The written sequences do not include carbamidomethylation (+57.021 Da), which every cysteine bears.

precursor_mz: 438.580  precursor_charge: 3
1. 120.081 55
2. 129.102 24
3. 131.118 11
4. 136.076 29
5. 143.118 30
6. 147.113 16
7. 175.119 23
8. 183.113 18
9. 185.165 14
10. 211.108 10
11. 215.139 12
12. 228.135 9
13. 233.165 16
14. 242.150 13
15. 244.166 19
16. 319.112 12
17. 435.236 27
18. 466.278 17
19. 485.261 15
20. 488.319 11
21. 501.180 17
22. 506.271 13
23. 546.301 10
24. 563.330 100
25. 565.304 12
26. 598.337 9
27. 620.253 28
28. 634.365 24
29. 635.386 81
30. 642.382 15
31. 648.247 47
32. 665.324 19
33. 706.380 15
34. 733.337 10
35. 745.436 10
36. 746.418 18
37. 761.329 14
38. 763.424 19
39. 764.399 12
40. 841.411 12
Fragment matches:
175.12,y1
841.41,y7
233.17,a2
120.08,imm(F)
Likeliest peptide: LFLVDDHSVLR - 0.60
Precursor neutral mass: 1312.718 Da

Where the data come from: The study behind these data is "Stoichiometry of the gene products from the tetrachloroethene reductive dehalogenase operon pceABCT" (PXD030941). Peptides were produced with trypsin as the protease. For these measurements the instrument was Orbitrap Exploris 480.